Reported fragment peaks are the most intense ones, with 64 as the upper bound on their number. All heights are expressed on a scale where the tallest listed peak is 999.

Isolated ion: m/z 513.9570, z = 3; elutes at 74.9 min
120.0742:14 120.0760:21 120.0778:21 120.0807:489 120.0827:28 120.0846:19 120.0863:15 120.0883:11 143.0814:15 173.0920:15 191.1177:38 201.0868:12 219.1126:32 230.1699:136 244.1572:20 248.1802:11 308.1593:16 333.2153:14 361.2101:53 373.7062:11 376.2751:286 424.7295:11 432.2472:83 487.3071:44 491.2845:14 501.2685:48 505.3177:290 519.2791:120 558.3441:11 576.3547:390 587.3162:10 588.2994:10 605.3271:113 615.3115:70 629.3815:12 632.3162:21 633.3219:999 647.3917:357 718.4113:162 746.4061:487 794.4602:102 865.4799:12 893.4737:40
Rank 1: [+229.1629]-MASNIFAAEK[+229.1629] (0.99)
Share of listed intensity explained: 95%
Residues the ladder does not order: none
Annotation:
120.0742 14 n/a
120.0760 21 n/a
120.0778 21 n/a
120.0807 489 F immonium
120.0827 28 n/a
120.0846 19 n/a
120.0863 15 n/a
120.0883 11 n/a
143.0814 15 int(AA)
173.0920 15 int(AE-CO)
191.1177 38 int(FA-CO)
201.0868 12 int(AE)
219.1126 32 int(FA)
230.1699 136 cleaved tag
244.1572 20 y2-H2O²⁺
248.1802 11 n/a
308.1593 16 n/a
333.2153 14 a1
361.2101 53 b1
373.7062 11 n/a
376.2751 286 y1
424.7295 11 n/a
432.2472 83 b2
487.3071 44 y2-H2O
491.2845 14 a3
501.2685 48 b3-H2O
505.3177 290 y2
519.2791 120 b3
558.3441 11 y3-H2O
576.3547 390 y3
587.3162 10 n/a
588.2994 10 n/a
605.3271 113 a4
615.3115 70 b4-H2O
629.3815 12 y4-H2O
632.3162 21 n/a
633.3219 999 b4
647.3917 357 y4
718.4113 162 a5
746.4061 487 b5
794.4602 102 y5
865.4799 12 a6
893.4737 40 b6

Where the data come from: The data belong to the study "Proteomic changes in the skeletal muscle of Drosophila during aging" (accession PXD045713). The analysed material came from Drosophila melanogaster. Recorded for this sample: run type: fraction series; strain: w1118; material: thorax (skeletal muscle), male; mixed conditions: age 1 week and 8 weeks; fraction: 3. The peptides result from digestion with trypsin. The instrument was Orbitrap Fusion, and the fragmentation method was HCD.